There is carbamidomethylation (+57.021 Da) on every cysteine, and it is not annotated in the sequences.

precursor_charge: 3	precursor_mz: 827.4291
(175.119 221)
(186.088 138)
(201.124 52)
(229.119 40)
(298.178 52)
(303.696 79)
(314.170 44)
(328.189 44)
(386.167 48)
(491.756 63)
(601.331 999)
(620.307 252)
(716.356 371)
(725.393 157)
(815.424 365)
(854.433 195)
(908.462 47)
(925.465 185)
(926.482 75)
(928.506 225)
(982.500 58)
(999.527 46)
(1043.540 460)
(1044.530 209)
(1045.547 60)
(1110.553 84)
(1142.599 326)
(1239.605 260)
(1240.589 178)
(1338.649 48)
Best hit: TPVGAWIEVGQEVADIVDPLTDR - 90%
Elemental formula: C110H174N28O37
Calculated monoisotopic mass: 2479.2595 Da
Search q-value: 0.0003
Order not fixed by the main ion series: T1-V3, G4-I7, V9-A14, P19-D22
Assignments:
y5: 601.331
y9: 1043.540
y6: 716.356
y7: 815.424
y8: 928.506
y1: 175.119
b8: 854.433
b7: 725.393
int GQ: 186.088
y17-NH3++: 926.482
b3: 298.178
int EV-CO: 201.124
int EV: 229.119

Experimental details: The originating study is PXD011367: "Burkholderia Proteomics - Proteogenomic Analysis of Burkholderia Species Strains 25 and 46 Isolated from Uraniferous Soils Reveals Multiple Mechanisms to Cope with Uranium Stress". Taxonomy: Burkholderia sp. H5.7(2011). Sample conditions: strain: SRS-46; genome: SAMN08567954; material: cells; treatment: untreated (no uranium); dose: 0 µM uranium; time: 1 day; medium: 4 M medium with 0.04% yeast extract. Protein digestion was performed with trypsin. What were the spectra measured on? Q Exactive.